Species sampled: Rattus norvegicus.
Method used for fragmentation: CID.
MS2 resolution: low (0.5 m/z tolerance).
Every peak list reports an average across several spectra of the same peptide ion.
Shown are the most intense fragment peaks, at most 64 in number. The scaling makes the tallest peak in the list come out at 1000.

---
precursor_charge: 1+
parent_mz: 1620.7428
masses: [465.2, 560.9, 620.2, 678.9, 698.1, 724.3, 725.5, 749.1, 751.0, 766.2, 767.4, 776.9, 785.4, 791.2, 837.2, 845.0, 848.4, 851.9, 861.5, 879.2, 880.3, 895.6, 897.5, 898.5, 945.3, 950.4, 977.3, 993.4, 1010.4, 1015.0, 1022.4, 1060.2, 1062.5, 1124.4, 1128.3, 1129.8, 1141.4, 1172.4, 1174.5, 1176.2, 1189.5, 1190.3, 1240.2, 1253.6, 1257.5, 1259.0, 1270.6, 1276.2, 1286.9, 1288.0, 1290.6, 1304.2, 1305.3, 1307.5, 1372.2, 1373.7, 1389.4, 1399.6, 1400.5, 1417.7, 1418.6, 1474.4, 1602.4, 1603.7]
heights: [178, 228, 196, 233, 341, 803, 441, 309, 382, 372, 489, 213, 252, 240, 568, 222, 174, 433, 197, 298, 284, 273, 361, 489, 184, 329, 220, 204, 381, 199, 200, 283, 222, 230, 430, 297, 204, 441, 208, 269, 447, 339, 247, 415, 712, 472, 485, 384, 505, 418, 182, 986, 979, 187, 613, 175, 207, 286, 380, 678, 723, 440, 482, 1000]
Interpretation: FTDEYQLYEDIGK (very strong)
Modified residues: none
Molecular formula: C74H105N15O26
Theoretical neutral mass: 1619.7355 Da
Intensity explained: 32%
From protein: Calcium/calmodulin-dependent protein kinase type II subunit beta (Camk2b, P08413)
Protein's organism: Rattus norvegicus
Stretches of unproven order: F1-T2, Y5-Q6, E9-D10, I11-G12
Fragment assignments:
y5 560.9
y6 724.3
y7 837.2
y9 1128.3
y10 1257.5
y11 1372.2
b8 1060.2
b10 1304.2
b12 1474.4
b6-H2O 766.2
b7-H2O 879.2
a10 1276.2
a11 1389.4
precursor-H2O 1602.4
b10 13C 1305.3